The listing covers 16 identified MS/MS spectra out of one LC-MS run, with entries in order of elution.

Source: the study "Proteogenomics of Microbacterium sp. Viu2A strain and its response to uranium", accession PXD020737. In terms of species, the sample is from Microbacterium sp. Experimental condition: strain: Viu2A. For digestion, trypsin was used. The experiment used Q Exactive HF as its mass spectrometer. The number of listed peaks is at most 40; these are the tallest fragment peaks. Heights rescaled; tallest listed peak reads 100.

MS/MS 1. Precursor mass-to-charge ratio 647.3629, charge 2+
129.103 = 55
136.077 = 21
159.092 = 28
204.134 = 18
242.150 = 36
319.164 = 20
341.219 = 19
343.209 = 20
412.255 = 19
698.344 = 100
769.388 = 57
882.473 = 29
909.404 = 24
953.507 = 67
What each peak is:
- 242.15: b3
- 341.22: b4
- 343.21: y3
- 412.26: b5
- 698.34: y6
- 769.39: y7
- 882.47: y8
- 953.51: y9
Sequence: AGIVALAPEEPAR - firm, 99%
Monoisotopic mass: 1292.7089 Da
Bond coverage: 6 of 12

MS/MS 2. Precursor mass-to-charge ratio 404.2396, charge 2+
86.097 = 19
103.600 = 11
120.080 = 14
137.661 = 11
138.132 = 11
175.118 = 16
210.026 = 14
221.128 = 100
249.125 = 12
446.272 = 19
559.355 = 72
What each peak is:
- 86.10: immonium L/I
- 120.08: immonium F
- 175.12: y1
- 221.13: a2
- 249.13: b2
- 446.27: y4
- 559.36: y5
Sequence: TFLSLAR - good, 95%
Monoisotopic mass: 806.4650 Da
Bond coverage: 3 of 6

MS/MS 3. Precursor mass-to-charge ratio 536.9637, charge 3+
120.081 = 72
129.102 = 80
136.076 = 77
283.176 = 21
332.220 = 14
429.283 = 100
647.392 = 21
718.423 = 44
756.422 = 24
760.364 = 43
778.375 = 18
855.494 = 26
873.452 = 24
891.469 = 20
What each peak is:
- 120.08: immonium F
- 129.10: y1-H2O
- 136.08: immonium Y
- 283.18: PGK internal
- 429.28: y4
- 647.39: y6
- 718.42: y7
- 760.36: b6-H2O
- 778.38: b6
- 873.45: b7-H2O
- 891.47: b7
Sequence: ESYRELLAAFPGKK - good, 90%
Monoisotopic mass: 1607.8671 Da
Bond coverage: 4 of 13

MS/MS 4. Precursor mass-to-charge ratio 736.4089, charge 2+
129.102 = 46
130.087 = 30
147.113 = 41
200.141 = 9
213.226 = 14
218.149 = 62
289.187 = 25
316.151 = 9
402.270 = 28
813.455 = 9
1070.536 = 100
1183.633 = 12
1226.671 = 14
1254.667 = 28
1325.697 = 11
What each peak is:
- 129.10: y1-H2O
- 130.09: y1-NH3
- 147.11: y1
- 200.14: y2-H2O
- 218.15: y2
- 289.19: y3
- 316.15: b3
- 402.27: y4
- 813.46: b7
- 1070.54: b10
- 1183.63: b11
- 1226.67: a12
- 1254.67: b12
- 1325.70: b13
Sequence: SDIIRLDAADLAAK - good, 90%
Monoisotopic mass: 1470.8042 Da
Bond coverage: 6 of 13

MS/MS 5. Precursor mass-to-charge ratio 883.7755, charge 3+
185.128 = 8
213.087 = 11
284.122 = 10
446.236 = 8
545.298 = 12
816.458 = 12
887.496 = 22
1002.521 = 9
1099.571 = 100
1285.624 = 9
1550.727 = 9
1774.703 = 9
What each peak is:
- 185.13: b2
- 213.09: PD internal
- 284.12: GEP internal
- 446.24: y4
- 545.30: y5
- 816.46: y8
- 887.50: y9
- 1002.52: y10
- 1099.57: y11
- 1285.62: y13
- 1550.73: b16
Sequence: LAASLAHGALSNEEGEPDASALVAEAR - good, 90%
Monoisotopic mass: 2648.3042 Da
Bond coverage: 8 of 26

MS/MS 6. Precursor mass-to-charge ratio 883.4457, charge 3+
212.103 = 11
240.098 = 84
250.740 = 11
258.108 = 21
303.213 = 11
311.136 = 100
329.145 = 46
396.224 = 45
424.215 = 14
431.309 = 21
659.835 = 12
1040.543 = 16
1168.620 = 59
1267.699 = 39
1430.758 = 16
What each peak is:
- 240.10: b2-H2O
- 258.11: b2
- 303.21: y2
- 311.14: b3-H2O
- 329.15: b3
- 424.22: b4-H2O
- 431.31: y3
- 1168.62: y10
- 1267.70: y11
- 1430.76: y12
Sequence: EQAIVNGDIDYYVGTYSITDKRK - good, 90%
Monoisotopic mass: 2647.3130 Da
Bond coverage: 7 of 22

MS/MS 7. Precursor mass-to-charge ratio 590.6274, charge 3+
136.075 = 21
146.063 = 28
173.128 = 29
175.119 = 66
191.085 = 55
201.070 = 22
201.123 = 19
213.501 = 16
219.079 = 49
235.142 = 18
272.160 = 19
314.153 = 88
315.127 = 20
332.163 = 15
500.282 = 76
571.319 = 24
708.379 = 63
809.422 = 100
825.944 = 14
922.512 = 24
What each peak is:
- 173.13: SL-CO internal
- 175.12: y1
- 191.09: a2
- 201.07: b2-H2O
- 201.12: SL internal
- 219.08: b2
- 272.16: SLA internal
- 314.15: b3-H2O
- 315.13: AGAD internal
- 332.16: b3
- 500.28: y4
- 571.32: y5
- 708.38: y6
- 809.42: y7
- 922.51: y8
Sequence: MSLAAGADMITHAPLDR - firm, 99%
Monoisotopic mass: 1768.8600 Da
Bond coverage: 8 of 16

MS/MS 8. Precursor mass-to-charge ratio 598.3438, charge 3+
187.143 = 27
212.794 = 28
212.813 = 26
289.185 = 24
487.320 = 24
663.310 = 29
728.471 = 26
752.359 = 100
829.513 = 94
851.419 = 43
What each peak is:
- 289.19: y3
- 487.32: y5
- 663.31: b6-H2O
- 728.47: y7
- 752.36: b7
- 829.51: y8
- 851.42: b8
Sequence: LHDDVTAVITLQVVAAK - good, 90%
Monoisotopic mass: 1792.0094 Da
Bond coverage: 6 of 16

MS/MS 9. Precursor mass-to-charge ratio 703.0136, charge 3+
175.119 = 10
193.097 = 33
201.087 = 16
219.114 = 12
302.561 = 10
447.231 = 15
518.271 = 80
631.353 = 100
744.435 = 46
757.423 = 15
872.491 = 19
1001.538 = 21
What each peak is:
- 175.12: y1
- 201.09: EA internal
- 219.11: b2
- 447.23: y4
- 518.27: y5
- 631.35: y6
- 744.44: y7
- 872.49: y8
- 1001.54: y9
Sequence: FAGSVTVDEEAEQIIANGTR - good, 90%
Monoisotopic mass: 2106.0229 Da
Bond coverage: 8 of 19

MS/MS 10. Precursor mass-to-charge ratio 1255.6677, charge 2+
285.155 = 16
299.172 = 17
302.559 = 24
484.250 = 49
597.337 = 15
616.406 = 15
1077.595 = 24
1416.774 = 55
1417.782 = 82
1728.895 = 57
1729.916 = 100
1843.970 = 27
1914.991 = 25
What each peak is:
- 285.16: VNA internal
- 299.17: b3
- 484.25: b5
- 597.34: b6
- 616.41: y6
- 1077.60: y10
- 1416.77: y13
- 1417.78: y13 M+1
- 1728.90: y16
Sequence: AQVNAIANPTNPEIGEQFLGTVVK - good, 90%
Monoisotopic mass: 2509.3177 Da
Bond coverage: 7 of 23

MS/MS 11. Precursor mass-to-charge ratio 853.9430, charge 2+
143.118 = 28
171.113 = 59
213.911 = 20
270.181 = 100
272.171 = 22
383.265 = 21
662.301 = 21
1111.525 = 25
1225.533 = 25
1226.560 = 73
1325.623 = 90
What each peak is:
- 143.12: a2
- 171.11: b2
- 270.18: b3
- 272.17: y2
- 383.27: b4
Sequence: GIVIVDEAYQEFAPR - good, 90%
Monoisotopic mass: 1705.8675 Da
Bond coverage: 4 of 14

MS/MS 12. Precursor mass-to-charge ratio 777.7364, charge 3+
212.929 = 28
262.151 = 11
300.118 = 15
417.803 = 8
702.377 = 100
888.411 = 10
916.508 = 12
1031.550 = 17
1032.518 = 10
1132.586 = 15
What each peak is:
- 262.15: y2
- 702.38: y6
- 888.41: b8
- 916.51: y8
- 1031.55: y9
- 1132.59: y10
Sequence: LQDSSIDEVVITDTIPLTESR - good, 90%
Monoisotopic mass: 2330.1853 Da
Bond coverage: 6 of 20

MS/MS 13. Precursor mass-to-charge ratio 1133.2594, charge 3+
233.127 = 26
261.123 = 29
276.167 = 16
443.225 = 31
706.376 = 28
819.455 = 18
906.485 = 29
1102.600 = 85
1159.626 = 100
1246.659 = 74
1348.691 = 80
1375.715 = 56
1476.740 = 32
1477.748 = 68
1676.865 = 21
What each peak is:
- 233.13: PY-CO internal
- 261.12: PY internal
- 276.17: y2
- 706.38: y6
- 819.46: y7
- 906.49: y8
- 1102.60: y10
- 1159.63: y11
- 1246.66: y12
- 1348.69: b13
- 1476.74: y14
- 1676.87: y16
Sequence: KELSSSTSTSINLPYLSLTESGPVSLSETITR - good, 90%
Monoisotopic mass: 3396.7512 Da
Bond coverage: 10 of 31

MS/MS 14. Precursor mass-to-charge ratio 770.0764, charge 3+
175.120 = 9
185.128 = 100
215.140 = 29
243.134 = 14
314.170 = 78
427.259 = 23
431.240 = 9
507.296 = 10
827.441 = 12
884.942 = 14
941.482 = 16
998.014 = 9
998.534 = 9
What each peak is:
- 175.12: y1
- 185.13: b2
- 215.14: LE-CO internal
- 243.13: LE internal
- 314.17: b3
- 427.26: b4
- 431.24: y4
- 507.30: y9++
- 827.44: y15++
- 884.94: y16++
- 941.48: y17++
- 998.01: y18++
Sequence: ALELLDDPAELDRILAENAAR - good, 90%
Monoisotopic mass: 2307.2070 Da
Bond coverage: 8 of 20

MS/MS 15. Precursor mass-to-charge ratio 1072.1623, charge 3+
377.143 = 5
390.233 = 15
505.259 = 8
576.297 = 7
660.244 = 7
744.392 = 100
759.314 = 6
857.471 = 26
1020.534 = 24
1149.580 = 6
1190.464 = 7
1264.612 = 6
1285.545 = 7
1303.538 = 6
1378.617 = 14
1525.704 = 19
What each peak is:
- 377.14: FND internal
- 390.23: y4
- 505.26: y5
- 576.30: y6
- 660.24: b7
- 744.39: y8
- 759.31: b8
- 857.47: y9
- 1020.53: y10
- 1149.58: y11
- 1190.46: b12
- 1264.61: y12
- 1285.55: b13-H2O
- 1525.70: y14
Sequence: TDAEGGEVTSDQIWSIFNDEYLPAADTAAK - good, 90%
Monoisotopic mass: 3213.4626 Da
Bond coverage: 12 of 29

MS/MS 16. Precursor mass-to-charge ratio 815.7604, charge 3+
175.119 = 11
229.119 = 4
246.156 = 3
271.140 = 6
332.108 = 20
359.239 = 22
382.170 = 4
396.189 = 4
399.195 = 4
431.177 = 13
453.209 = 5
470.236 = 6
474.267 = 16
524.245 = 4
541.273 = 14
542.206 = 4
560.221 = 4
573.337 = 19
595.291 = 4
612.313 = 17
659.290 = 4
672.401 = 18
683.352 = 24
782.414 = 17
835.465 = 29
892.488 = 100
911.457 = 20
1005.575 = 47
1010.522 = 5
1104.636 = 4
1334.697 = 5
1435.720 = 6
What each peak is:
- 175.12: y1
- 229.12: VE internal
- 246.16: y2
- 271.14: b3
- 332.11: TDD internal
- 359.24: y3
- 382.17: b4-NH3
- 399.20: b4
- 431.18: VTDD internal
- 453.21: b5-NH3
- 470.24: b5
- 474.27: y4
- 524.25: b6-NH3
- 541.27: b6
- 573.34: y5
- 612.31: b7
- 672.40: y6
- 683.35: b8
- 782.41: b9
- 835.47: y7
- 892.49: y8
- 911.46: b10
- 1005.58: y9
- 1010.52: b11
- 1104.64: y10
- 1334.70: y12
Sequence: AAQQAAAAVEVTDDVLGYVVDLAR - firm, 99%
Monoisotopic mass: 2444.2547 Da
Bond coverage: 20 of 23